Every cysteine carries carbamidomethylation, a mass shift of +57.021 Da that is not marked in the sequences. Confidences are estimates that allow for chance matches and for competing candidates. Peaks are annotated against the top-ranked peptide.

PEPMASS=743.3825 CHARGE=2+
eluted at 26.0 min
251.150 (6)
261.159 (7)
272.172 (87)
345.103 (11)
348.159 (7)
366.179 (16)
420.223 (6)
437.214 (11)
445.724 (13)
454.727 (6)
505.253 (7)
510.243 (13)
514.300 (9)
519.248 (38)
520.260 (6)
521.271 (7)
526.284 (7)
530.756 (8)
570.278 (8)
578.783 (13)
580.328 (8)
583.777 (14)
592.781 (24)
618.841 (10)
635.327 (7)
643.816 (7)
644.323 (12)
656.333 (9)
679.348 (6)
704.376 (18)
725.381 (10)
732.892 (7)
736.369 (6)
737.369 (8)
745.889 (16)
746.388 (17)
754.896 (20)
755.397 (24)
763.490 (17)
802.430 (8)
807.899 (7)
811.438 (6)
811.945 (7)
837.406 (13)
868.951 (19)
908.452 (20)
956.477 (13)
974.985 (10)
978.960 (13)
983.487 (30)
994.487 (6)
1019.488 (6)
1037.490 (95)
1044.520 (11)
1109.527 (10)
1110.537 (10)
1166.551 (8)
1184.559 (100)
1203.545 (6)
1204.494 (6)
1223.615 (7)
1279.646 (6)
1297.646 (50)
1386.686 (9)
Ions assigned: b4 = 420.223; b5 +T = 521.271; b7 +SA = 679.348; b8 +G = 736.369; b9 +T = 837.406; b10 +A = 908.452; b10^2 = 454.727; b11 +E = 1037.490; b11^2 = 519.248; b12 +F = 1184.559; b12^2 = 592.781; b13 +L = 1297.646; b10-18^2 = 445.724; b11-18 = 1019.488; b11-18^2 = 510.243; b12-18 = 1166.551; b12-18^2 = 583.777; b13-18 = 1279.646; internal-FL = 261.159
Peptide: KAGYTSAGTAEFLVA (firm, 99%)
Elemental formula: C67H104N16O22
Monoisotopic mass: 1484.7511 Da
Precursor error: -0.4 ppm
Share of listed intensity explained: 44%
Bonds covered: 9 of 14
Protein's organism: Myxococcus xanthus

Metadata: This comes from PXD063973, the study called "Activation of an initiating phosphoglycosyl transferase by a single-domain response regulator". The material is from Myxococcus xanthus DK 1622. Sample conditions: strain: DK1622 background; material: cells. The peptides come from proteins digested with trypsin. Acquisition: HCD on Orbitrap Exploris 480.